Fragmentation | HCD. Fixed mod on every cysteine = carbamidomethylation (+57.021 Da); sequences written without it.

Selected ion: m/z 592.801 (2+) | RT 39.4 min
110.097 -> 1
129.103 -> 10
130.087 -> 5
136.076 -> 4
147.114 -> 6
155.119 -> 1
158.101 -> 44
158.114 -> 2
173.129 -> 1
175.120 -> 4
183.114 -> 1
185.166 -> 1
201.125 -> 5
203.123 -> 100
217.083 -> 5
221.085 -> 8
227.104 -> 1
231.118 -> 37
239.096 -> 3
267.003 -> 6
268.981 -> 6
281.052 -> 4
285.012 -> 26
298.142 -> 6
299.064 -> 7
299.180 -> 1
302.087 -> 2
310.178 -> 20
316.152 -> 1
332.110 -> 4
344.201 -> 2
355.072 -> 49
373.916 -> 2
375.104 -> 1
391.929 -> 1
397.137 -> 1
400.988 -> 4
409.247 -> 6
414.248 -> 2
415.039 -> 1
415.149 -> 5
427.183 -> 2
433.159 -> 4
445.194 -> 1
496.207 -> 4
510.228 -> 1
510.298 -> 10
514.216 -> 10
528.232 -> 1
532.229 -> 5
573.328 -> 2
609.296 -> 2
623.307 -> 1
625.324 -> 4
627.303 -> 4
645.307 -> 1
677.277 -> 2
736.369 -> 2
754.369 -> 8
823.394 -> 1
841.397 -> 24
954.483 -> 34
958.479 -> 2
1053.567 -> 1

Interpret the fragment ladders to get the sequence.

Given a precursor m/z of 592.801 and a charge of 2+, the neutral mass equals 1183.587 Da.

y-ion ladder, read starting at the C-terminus, from H2O plus a proton (19.018):
y1 147.114: +128.096 = K
y2 310.178: +163.064 = Y
y3 409.247: +99.069 = V
y4 510.298: +101.051 = T
y5 625.324: +115.026 = D
y6 754.369: +129.045 = E
y7 841.397: +87.028 = S
y8 954.483: +113.086 = L/I
Last y -> MH+ (whole peptide): 230.11 = a gap (could be M + V, in either order)

For the b series, read from the N-terminus and start from a proton (1.007):
b2 231.118: +230.111 = a gap (could be M + V, in either order)
b3 344.201: +113.083 = L/I

What the steps support is <gap 230.111>LSEDTVYK; they leave the rest open. Mass does not tell L from I, so L stands for either.

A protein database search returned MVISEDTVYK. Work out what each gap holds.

Gap 230.111 -> MV (230.109)
The whole peptide comes to 1183.579 Da, against 1183.587 measured.

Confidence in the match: 0.99
Marked peaks: 129.103 = y_1-H2O | 130.087 = y_1-NH3 | 136.076 = Imm-Y | 147.114 = y_1 | 173.129 = internal IS-CO | 183.114 = internal IS-H2O | 201.125 = internal IS | 203.123 = a_2 | 217.083 = internal SE | 231.118 = b_2 | 298.142 = internal DTV-H2O | 310.178 = y_2 | 316.152 = internal DTV | 332.110 = internal SED | 344.201 = b_3 | 409.247 = y_3 | 433.159 = internal SEDT | 445.194 = internal ISED | 510.298 = y_4 | 625.324 = y_5 | 754.369 = y_6 | 823.394 = y_7-H2O | 841.397 = y_7 | 954.483 = y_8